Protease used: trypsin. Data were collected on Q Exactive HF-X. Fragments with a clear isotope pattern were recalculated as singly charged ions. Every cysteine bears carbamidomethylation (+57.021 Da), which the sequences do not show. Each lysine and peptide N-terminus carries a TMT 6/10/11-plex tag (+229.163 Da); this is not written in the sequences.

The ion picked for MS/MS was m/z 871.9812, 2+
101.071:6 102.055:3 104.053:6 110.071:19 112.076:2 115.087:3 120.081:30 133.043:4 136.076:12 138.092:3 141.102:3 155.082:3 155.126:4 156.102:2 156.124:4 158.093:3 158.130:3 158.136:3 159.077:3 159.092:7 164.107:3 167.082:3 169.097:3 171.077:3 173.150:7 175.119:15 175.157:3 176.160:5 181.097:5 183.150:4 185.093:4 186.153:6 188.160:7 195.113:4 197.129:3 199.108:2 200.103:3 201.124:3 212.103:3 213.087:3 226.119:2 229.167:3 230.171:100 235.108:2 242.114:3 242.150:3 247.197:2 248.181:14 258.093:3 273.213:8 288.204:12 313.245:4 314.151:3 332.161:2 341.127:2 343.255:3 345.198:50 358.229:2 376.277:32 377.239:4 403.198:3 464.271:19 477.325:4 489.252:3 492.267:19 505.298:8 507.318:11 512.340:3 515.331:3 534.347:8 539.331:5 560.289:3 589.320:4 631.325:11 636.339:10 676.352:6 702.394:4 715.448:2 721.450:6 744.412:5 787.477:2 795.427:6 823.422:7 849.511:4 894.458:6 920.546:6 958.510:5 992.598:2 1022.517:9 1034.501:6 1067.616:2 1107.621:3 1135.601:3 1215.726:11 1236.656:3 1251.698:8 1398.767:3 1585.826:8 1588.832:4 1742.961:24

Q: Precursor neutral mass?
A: The neutral mass is 1741.948 Da, from (m/z − 1.00728) × 2.

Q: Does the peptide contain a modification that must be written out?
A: Negative.

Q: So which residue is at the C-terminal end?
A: Lysine, i.e. K.

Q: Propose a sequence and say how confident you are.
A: DFPSFAQLTMK [99%]

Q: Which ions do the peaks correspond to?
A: 101.071 [Imm-Q]; 104.053 [Imm-M]; 120.081 [Imm-F]; 230.171 [cleaved tag]; 314.151 [int. FPS-H2O]; 332.161 [int. FPS]; 345.198 [b1]; 376.277 [y1]; 403.198 [int. PSFA]; 464.271 [a2]; 492.267 [b2]; 507.318 [y2]; 589.320 [b3]; 676.352 [b4]; 721.450 [y4]; 795.427 [a5]; 823.422 [b5]; 849.511 [y5]; 894.458 [b6]; 920.546 [y6]; 1022.517 [b7]; 1067.616 [y7]; 1135.601 [b8]; 1236.656 [b9]; 1251.698 [y9]; 1398.767 [y10]; 1742.961 [parent]

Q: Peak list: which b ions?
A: b1, b2, b3, b4, b5, b6, b7, b8 and b9.

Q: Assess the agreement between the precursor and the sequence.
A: Using the theoretical m/z of 871.9812, one obtains an error of 0.0 ppm.

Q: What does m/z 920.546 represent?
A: The signal at m/z 920.546 is annotated y6: the last 6 residues (AQLTMK), charge 1+.